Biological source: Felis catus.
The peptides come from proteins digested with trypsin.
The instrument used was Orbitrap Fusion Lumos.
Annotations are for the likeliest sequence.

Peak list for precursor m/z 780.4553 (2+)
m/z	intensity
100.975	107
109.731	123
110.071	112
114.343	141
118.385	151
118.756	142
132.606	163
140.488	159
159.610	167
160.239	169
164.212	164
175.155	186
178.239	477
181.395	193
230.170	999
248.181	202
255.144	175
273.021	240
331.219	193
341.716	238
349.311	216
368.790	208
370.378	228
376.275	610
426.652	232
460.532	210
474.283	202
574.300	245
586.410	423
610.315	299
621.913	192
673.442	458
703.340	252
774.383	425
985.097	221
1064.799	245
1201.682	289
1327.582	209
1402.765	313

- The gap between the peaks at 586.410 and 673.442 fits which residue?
  gap=87.032; residue=serine (S); residue mass=87.032

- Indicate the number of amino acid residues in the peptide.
  10 residues long.

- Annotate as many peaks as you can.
  376.275 [y1 +K(+229.16)]; 586.410 [y3 +PL]; 673.442 [y4 +S]; 1201.682 [y9]; 574.300 [b3 +(+229.16)-ENT]; 703.340 [b4 +E]; 774.383 [b5 +A]; 331.219 [a1]; 230.170 [whole tag]

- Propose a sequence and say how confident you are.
  (+229.16)-ENTEAISPLK(+229.16), 0.99